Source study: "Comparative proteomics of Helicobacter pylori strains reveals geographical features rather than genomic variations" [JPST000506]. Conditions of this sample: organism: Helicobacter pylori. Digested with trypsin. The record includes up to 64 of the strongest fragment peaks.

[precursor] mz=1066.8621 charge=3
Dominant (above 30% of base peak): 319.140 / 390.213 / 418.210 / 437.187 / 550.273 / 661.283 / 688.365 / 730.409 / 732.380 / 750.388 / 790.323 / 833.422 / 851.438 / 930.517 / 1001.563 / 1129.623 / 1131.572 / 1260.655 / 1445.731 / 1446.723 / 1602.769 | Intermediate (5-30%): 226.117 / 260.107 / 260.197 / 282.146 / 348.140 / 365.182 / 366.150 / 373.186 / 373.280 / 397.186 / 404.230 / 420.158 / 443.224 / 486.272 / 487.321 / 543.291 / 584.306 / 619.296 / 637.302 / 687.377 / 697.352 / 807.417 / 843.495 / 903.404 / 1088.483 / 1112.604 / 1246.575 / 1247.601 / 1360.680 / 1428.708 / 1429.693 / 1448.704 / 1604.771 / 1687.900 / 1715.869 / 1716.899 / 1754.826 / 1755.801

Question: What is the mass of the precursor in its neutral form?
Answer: The expression (m/z − 1.00728) × 3 evaluates to 3197.564 Da.

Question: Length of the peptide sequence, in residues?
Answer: The peptide has 29 residues.

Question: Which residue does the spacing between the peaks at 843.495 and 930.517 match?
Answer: A difference of 87.022 is observed; it matches serine (S), residue mass 87.032.

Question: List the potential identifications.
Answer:
1) NNHAISLTPPSTYDEIGQMQASINENILK - 0.99

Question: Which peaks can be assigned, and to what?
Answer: b_8 851.44 | b_8-H2O 833.42 | y_13 13C 1446.72 | y_9 1001.56 | y_13 1445.73 | b_5 550.27 | y_8 930.52 | int PPSTYD 661.28 | y_6 730.41 | y_10 1129.62 | y_11 1260.66 | b_7-H2O 732.38 | b_4 437.19 | b_7 750.39 | y_2 260.20 | b_6 637.30 | b_4-NH3 420.16 | y_13-NH3 1428.71 | y_4 487.32 | b_3 366.15 | y_10-NH3 1112.60 | y_7 843.50 | b_6-H2O 619.30 | b_3-H2O 348.14 | int QM 260.11 | int PPS 282.15 | y_3 373.28

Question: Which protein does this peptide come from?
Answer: Methyl-accepting chemotaxis protein (F7218_01955, A0A7K1NZ06, Helicobacter pylori), residues 348 to 376 (other genes whose proteins hold it: 1).

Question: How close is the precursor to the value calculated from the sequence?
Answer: The mass error is -0.6 ppm, as the calculated m/z is 1066.8627.

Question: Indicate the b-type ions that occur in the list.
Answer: b3, b4, b5, b6, b7 and b8.

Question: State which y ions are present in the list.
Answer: y2, y3, y4, y6, y7, y8, y9, y10, y11 and y13.